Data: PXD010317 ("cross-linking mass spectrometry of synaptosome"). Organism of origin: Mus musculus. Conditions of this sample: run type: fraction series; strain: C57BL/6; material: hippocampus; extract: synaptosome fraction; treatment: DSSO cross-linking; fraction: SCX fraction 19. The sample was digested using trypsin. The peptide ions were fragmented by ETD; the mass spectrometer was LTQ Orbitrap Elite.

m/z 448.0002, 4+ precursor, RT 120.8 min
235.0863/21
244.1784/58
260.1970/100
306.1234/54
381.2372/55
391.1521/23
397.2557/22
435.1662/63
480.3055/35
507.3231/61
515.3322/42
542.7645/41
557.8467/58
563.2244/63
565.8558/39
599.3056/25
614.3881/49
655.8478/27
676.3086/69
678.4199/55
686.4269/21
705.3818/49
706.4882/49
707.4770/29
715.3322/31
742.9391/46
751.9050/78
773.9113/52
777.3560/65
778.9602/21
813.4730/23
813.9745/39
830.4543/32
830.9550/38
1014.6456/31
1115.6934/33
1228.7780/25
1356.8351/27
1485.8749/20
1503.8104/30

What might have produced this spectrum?
GC(cam)AEQLTLGHLLVHLK, 99%

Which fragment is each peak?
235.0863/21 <c2>
244.1784/58 <z2>
260.1970/100 <y2>
306.1234/54 <c3>
381.2372/55 <z3>
391.1521/23 <?>
397.2557/22 <y3>
435.1662/63 <c4>
480.3055/35 <z4>
507.3231/61 <z9²⁺>
515.3322/42 <?>
542.7645/41 <c10²⁺>
557.8467/58 <z10²⁺>
563.2244/63 <c5>
565.8558/39 <?>
599.3056/25 <c11²⁺>
614.3881/49 <z11²⁺>
655.8478/27 <c12²⁺>
676.3086/69 <c6>
678.4199/55 <z12²⁺>
686.4269/21 <?>
705.3818/49 <c13²⁺>
706.4882/49 <?>
707.4770/29 <z6+H>
715.3322/31 <?>
742.9391/46 <z13²⁺>
751.9050/78 <?>
773.9113/52 <c14²⁺>
777.3560/65 <c7>
778.9602/21 <?>
813.4730/23 <?>
813.9745/39 <?>
830.4543/32 <c15²⁺>
830.9550/38 <c15²⁺ 13C>
1014.6456/31 <z9+H>
1115.6934/33 <z10+H>
1228.7780/25 <z11+H>
1356.8351/27 <z12+H>
1485.8749/20 <z13+H>
1503.8104/30 <?>

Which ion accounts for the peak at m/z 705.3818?
m/z 705.3818 corresponds to c13²⁺, i.e. the first 13 residues (GCAEQLTLGHLLV), charge 2+.

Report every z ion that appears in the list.
z2, z3, z4, z9, z10, z11, z12 and z13.